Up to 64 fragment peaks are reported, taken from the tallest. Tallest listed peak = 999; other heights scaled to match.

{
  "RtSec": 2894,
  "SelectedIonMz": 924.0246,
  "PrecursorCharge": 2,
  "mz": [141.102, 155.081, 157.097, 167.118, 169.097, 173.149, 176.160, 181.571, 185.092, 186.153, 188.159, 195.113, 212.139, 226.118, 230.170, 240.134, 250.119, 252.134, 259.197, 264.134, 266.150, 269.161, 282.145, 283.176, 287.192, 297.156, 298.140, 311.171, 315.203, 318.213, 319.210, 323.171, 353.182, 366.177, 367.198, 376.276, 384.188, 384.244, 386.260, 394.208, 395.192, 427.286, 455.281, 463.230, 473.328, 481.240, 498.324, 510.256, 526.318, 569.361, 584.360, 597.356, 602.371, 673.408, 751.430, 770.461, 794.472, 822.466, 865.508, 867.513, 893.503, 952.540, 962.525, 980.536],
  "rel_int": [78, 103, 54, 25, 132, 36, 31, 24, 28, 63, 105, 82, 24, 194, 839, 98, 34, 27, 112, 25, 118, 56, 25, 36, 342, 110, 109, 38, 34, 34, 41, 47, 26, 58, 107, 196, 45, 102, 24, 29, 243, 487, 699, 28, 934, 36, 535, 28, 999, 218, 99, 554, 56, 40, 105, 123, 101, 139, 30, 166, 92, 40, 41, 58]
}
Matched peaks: 376.276 y1 +K[TMT6plex], 473.328 y2 +P, 602.371 y3 +E, 673.408 y4 +A, 770.461 y5 +P, 867.513 y6 +P, 287.192 b1 +[TMT6plex]-G, 384.244 b2 +P, 455.281 b3 +A, 526.318 b4 +A, 597.356 b5 +A, 751.430 b7 +PG, 822.466 b8 +A, 893.503 b9 +A, 980.536 b10 +S, 584.360 y3-H2O, 962.525 b10-H2O, 259.197 a1, 427.286 a3, 498.324 a4, 569.361 a5, 794.472 a8, 865.508 a9, 952.540 a10, 141.102 PA-CO internal, 155.081 PG internal, 157.097 SP-CO internal, 167.118 PP-CO internal, 169.097 PA internal, 185.092 SP internal, 195.113 PP internal, 226.118 APG internal, 240.134 PAA internal, 264.134 SPP-H2O internal, 266.150 PPA internal, 282.145 SPP internal, 297.156 AAPG internal, 298.140 PAE internal, 311.171 PAAA internal, 353.182 ASPP internal, 384.188 PGAAS internal, 395.192 PPAE internal, 481.240 PGAASP internal, 230.170 whole tag
Candidate: [TMT6plex]-GPAAAPGAASPPAEPK[TMT6plex] - 0.99
PTMs: a TMT 6/10/11-plex tag on the N-terminus and a TMT 6/10/11-plex tag on K16
Molecular formula: C77[13C]8H137N19[15N]2O24
Calculated mass: 1846.0354 Da
Explained intensity: 91%
From protein: Ubiquilin-2 (Ubqln2, Q9QZM0)
Location: 16-31
Organism: Mus musculus
Neutral mass: 1846.035 Da
Stretches of unproven order: P6-G7

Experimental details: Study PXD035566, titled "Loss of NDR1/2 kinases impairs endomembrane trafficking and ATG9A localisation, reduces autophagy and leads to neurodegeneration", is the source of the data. Source species: Mus musculus. Protease: trypsin. Peptides were fragmented with HCD and the spectra were recorded on Orbitrap Eclipse.